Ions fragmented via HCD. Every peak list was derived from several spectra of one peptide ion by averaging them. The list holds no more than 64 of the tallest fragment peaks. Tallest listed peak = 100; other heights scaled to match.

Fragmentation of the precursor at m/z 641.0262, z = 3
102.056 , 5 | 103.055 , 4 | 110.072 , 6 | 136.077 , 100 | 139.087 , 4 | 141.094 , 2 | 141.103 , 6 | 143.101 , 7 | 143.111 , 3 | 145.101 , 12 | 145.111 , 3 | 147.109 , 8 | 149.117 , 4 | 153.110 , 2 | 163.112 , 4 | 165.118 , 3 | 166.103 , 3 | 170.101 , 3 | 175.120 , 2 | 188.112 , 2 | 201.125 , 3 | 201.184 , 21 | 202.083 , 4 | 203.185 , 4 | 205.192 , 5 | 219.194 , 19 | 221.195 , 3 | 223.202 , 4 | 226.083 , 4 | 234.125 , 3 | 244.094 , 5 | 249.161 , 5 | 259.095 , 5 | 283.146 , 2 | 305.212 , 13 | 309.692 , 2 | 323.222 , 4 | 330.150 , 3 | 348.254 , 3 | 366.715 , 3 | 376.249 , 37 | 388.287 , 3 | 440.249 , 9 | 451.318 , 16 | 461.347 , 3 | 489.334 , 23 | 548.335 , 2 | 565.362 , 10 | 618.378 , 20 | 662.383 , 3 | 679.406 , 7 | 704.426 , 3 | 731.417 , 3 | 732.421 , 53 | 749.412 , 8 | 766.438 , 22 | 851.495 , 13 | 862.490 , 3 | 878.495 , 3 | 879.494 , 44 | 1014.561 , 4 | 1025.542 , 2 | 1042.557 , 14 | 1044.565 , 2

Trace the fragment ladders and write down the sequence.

Taking the precursor at m/z 641.0262 with its charge of 3+, we get a neutral mass of 1920.057 Da.

y series read C-terminus first; origin at water plus a proton (19.018):
y1 451.318: +432.300 = K(+304.21)
y2 565.362: +114.044 = N
y3 679.406: +114.044 = N
y4 766.438: +87.032 = S
MH+ minus the last y ion: 1154.63 = an unread stretch

b-ion ladder, read starting at the N-terminus, from a single proton (1.007):
b1 376.249: +375.242 = A with the terminal +304.21
b2 489.334: +113.085 = L/I
b3 618.378: +129.044 = E
b4 732.421: +114.043 = N
b5 879.494: +147.073 = F
b6 1042.557: +163.063 = Y

b 1042.557 plus y 766.438 differs from the neutral mass plus two protons by 113.08 = L/I

matched_peptide = (+304.21)-AIENFYISNNK(+304.21); calculated_mass = 1920.057 Da. The steps do not tell L from I, so the letters chosen there are not shown by the ladders.

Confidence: 99%
Assignments:
imm(Y)	136.077
b4	732.421
b5	879.494
b1	376.249
b2	489.334
y4	766.438
b3	618.378
y1	451.318
b6	1042.557
tag ion	305.212
a5	851.495
y2	565.362
y4-NH3	749.412
y3	679.406
imm(E)	102.056
internal-EN	244.094
internal-SN	202.083
internal-EN-H2O	226.083
a6	1014.561
a4	704.426
internal-IS	201.125
y3-NH3	662.383
a1	348.254
y2-NH3	548.335